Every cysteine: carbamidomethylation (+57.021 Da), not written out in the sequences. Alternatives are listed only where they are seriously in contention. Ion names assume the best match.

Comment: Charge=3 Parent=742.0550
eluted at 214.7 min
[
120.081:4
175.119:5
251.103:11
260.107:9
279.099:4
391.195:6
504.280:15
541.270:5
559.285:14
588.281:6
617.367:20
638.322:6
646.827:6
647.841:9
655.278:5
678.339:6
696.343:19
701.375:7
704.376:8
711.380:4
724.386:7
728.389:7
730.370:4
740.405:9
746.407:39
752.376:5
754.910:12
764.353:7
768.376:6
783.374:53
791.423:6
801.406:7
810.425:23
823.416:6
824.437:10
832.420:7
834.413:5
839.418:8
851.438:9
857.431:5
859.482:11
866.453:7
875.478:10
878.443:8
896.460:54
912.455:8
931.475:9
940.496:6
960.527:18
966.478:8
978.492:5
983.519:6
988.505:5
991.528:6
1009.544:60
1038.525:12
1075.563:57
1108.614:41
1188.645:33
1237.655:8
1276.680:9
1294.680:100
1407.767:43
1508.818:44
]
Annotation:
| m/z | ion |
|---|---|
| 1294.680 | y12 |
| 1009.544 | y9 |
| 896.460 | y8 |
| 783.374 | y7 |
| 1508.818 | y14 |
| 1407.767 | y13 |
| 1108.614 | y10 |
| 810.425 | y15-NH3++ |
| 696.343 | y6 |
| 559.285 | y5 |
| 754.910 | y14++ |
| 875.478 | y16++ |
| 824.437 | b15-H2O++ |
| 647.841 | y12++ |
| 260.107 | b2 |
| 1276.680 | y12-H2O |
| 878.443 | y8-H2O |
| 1237.655 | y11 |
| 912.455 | b8-H2O |
| 704.376 | y13++ |
| 991.528 | y9-H2O |
| 588.281 | b5 |
| 678.339 | y6-H2O |
| 541.270 | y5-H2O |
Peptide matches: {"MQTNLQTLGEVLLSHSSTHK": 0.99}
PTMs: none
Precursor mass error: +5.1 ppm
Intensity explained: 58%
Backbone bonds with an ion: 13 of 19
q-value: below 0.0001
From protein: Rhoptry protein ROP2A (BN1205_030050, B9QMZ2)
Residues: 373-392
Measured neutral mass: 2223.143 Da
Order not shown by the fragments: M1-Q2, T3-N4, S16-K20
Likely interfering peptide: DYFEEYGKIDTIEIITDR, charge 3, m/z 740.70; its peaks: y1 175.119, b2 279.099, y3 391.195, y4 504.280, y5 617.367, y6 746.407, y9 1075.563, y10 1188.645

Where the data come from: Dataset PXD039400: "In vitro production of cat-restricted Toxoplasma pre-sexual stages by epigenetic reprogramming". The study's record names Homo sapiens and Toxoplasma gondii RH. The sample: strain: RH AP2XII-1 mAID / AP2XI-2 mAID; material: infected human foreskin fibroblast cells; genotype: AP2XII-1 and AP2XI-2 conditional double knockdown (auxin-inducible degron); treatment: indole-3-acetic acid (AP2 depletion); time: 48 h; medium: DMEM with 10% fetal bovine serum. The peptides come from proteins digested with trypsin. Run on Q Exactive HF.